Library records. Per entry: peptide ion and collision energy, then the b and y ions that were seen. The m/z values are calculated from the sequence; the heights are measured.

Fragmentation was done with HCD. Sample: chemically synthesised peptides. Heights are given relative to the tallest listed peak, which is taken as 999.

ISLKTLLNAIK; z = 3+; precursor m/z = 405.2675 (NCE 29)
- mz 147.113 abund 390 = y1
- mz 201.123 abund 280 = b2
- mz 260.197 abund 200 = y2
- mz 331.234 abund 160 = y3
- mz 442.284 abund 170 = b8^2+
- mz 445.277 abund 370 = y4
- mz 450.797 abund 440 = y8^2+
- mz 507.340 abund 80 = y9^2+
- mz 543.350 abund 120 = b5
- mz 550.856 abund 490 = y10^2+
- mz 558.361 abund 330 = y5
- mz 656.434 abund 140 = b6
- mz 671.445 abund 320 = y6
- mz 769.518 abund 20 = b7
- mz 772.493 abund 999 = y7
- mz 883.561 abund 50 = b8
- mz 900.588 abund 380 = y8
- mz 954.598 abund 30 = b9

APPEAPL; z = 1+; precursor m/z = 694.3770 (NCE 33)
- mz 169.097 abund 380 = b2
- mz 229.155 abund 999 = y2
- mz 266.150 abund 80 = b3
- mz 300.192 abund 519 = y3
- mz 395.193 abund 519 = b4
- mz 466.230 abund 809 = b5
- mz 526.287 abund 699 = y5
- mz 563.282 abund 60 = b6
- mz 623.340 abund 40 = y6

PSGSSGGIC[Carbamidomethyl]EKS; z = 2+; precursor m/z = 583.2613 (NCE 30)
- mz 106.050 abund 40 = y1
- mz 185.092 abund 549 = b2
- mz 234.145 abund 270 = y2
- mz 242.114 abund 130 = b3
- mz 329.146 abund 200 = b4
- mz 363.187 abund 100 = y3
- mz 416.178 abund 60 = b5
- mz 523.218 abund 300 = y4
- mz 530.740 abund 90 = b11^2+
- mz 534.735 abund 40 = y11^2+
- mz 643.305 abund 200 = b8
- mz 693.324 abund 100 = y6
- mz 750.345 abund 280 = y7
- mz 803.335 abund 100 = b9
- mz 837.377 abund 300 = y8
- mz 924.409 abund 130 = y9
- mz 932.378 abund 290 = b10
- mz 981.431 abund 769 = y10
- mz 1068.463 abund 999 = y11

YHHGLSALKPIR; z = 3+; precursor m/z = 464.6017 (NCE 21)
- mz 175.119 abund 10 = y1
- mz 301.130 abund 350 = b2
- mz 385.256 abund 110 = y3
- mz 392.756 abund 20 = y7^2+
- mz 438.188 abund 40 = b3
- mz 440.227 abund 20 = b8^2+
- mz 477.808 abund 150 = y9^2+
- mz 504.275 abund 20 = b9^2+
- mz 513.351 abund 40 = y4
- mz 546.338 abund 999 = y10^2+
- mz 614.867 abund 20 = y11^2+
- mz 626.435 abund 10 = y5
- mz 766.363 abund 20 = b7
- mz 784.504 abund 10 = y7
- mz 879.447 abund 40 = b8

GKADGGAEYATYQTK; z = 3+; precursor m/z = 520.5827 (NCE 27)
- mz 147.113 abund 30 = y1
- mz 186.124 abund 90 = b2
- mz 248.160 abund 100 = y2
- mz 257.161 abund 30 = b3
- mz 270.145 abund 20 = y4^2+
- mz 279.138 abund 30 = b7^2+
- mz 320.669 abund 110 = y5^2+
- mz 343.659 abund 70 = b8^2+
- mz 356.187 abund 60 = y6^2+
- mz 372.188 abund 40 = b4
- mz 376.219 abund 110 = y3
- mz 425.190 abund 80 = b9^2+
- mz 429.209 abund 110 = b5
- mz 437.719 abund 100 = y7^2+
- mz 460.709 abund 40 = b10^2+
- mz 486.231 abund 130 = b6
- mz 502.240 abund 20 = y8^2+
- mz 511.233 abund 40 = b11^2+
- mz 539.282 abund 450 = y4
- mz 557.268 abund 340 = b7
- mz 640.330 abund 999 = y5
- mz 686.310 abund 879 = b8
- mz 711.367 abund 709 = y6
- mz 849.374 abund 330 = b9
- mz 874.430 abund 300 = y7
- mz 920.411 abund 110 = b10
- mz 1003.473 abund 40 = y8
- mz 1021.458 abund 20 = b11

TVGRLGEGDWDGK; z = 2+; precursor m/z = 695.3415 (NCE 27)
- mz 147.113 abund 160 = y1
- mz 201.123 abund 160 = b2
- mz 204.134 abund 999 = y2
- mz 319.161 abund 250 = y3
- mz 414.246 abund 100 = b4
- mz 505.241 abund 539 = y4
- mz 527.330 abund 40 = b5
- mz 595.283 abund 330 = y11^2+
- mz 622.289 abund 30 = b12^2+
- mz 644.818 abund 40 = y12^2+
- mz 713.394 abund 190 = b7
- mz 770.416 abund 40 = b8
- mz 863.353 abund 60 = y8
- mz 885.442 abund 849 = b9
- mz 976.437 abund 70 = y9
- mz 1071.522 abund 160 = b10
- mz 1186.549 abund 869 = b11
- mz 1189.560 abund 150 = y11
- mz 1243.570 abund 180 = b12

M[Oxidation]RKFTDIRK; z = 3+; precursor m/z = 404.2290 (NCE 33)
- mz 147.113 abund 280 = y1
- mz 208.653 abund 300 = y3^2+
- mz 290.157 abund 110 = b4^2+
- mz 303.214 abund 170 = y2
- mz 316.690 abund 110 = y5^2+
- mz 340.681 abund 40 = b5^2+
- mz 398.195 abund 30 = b6^2+
- mz 416.298 abund 999 = y3
- mz 432.239 abund 210 = b3
- mz 454.272 abund 40 = y7^2+
- mz 531.325 abund 609 = y4
- mz 532.322 abund 160 = y8^2+
- mz 579.307 abund 50 = b4
- mz 632.373 abund 430 = y5
- mz 779.441 abund 100 = y6
- mz 795.382 abund 50 = b6

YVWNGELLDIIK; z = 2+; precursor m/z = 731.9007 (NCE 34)
- mz 147.113 abund 370 = y1
- mz 260.197 abund 390 = y2
- mz 263.139 abund 589 = b2
- mz 373.281 abund 300 = y3
- mz 449.218 abund 90 = b3
- mz 488.308 abund 539 = y4
- mz 563.261 abund 80 = b4
- mz 601.392 abund 490 = y5
- mz 620.283 abund 30 = b5
- mz 714.476 abund 609 = y6
- mz 843.519 abund 190 = y7
- mz 900.540 abund 999 = y8
- mz 1014.583 abund 919 = y9
- mz 1200.662 abund 959 = y10
- mz 1299.731 abund 50 = y11

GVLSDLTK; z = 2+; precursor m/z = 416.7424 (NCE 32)
- mz 147.113 abund 140 = y1
- mz 157.097 abund 420 = b2
- mz 248.160 abund 519 = y2
- mz 270.181 abund 30 = b3
- mz 338.697 abund 30 = y6^2+
- mz 361.245 abund 270 = y3
- mz 476.271 abund 200 = y4
- mz 563.304 abund 789 = y5
- mz 676.388 abund 999 = y6